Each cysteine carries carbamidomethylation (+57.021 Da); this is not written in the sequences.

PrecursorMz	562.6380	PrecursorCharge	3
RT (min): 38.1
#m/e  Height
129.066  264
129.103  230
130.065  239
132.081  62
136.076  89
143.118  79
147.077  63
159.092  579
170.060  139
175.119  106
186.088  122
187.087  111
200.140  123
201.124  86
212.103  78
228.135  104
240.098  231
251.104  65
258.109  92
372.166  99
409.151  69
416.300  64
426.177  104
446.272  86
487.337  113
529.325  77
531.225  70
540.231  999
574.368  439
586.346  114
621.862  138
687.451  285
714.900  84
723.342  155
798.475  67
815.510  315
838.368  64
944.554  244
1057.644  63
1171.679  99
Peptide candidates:
- EQWANLEQLSAIRK, 99%
Error: +1.5 ppm; Intensity explained: 59%; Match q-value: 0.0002; Neutral mass: 1684.892 Da; Order not fixed by the main ion series: E1-Q2, I12-K14
Peak assignments:
* 129.10 = y1-H2O
* 159.09 = W immonium
* 186.09 = internal AN
* 200.14 = y3-NH3 2+
* 201.12 = internal LS
* 228.14 = internal NL
* 240.10 = b2-H2O
* 258.11 = b2
* 372.17 = internal WAN
* 416.30 = y3
* 426.18 = b3-H2O
* 487.34 = y4
* 529.33 = y9 2+
* 574.37 = y5
* 586.35 = y10 2+
* 621.86 = y11 2+
* 687.45 = y6
* 714.90 = y12 2+
* 798.48 = y7-NH3
* 815.51 = y7
* 944.55 = y8
* 1057.64 = y9
* 1171.68 = y10

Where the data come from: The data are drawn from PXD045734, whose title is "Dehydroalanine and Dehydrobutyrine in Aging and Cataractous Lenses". Sample origin: Homo sapiens. Sample conditions: material: lens fiber cells; extract: urea-insoluble fraction. The digestion used trypsin. The fragmentation method was HCD, and the measurements were made on Q Exactive.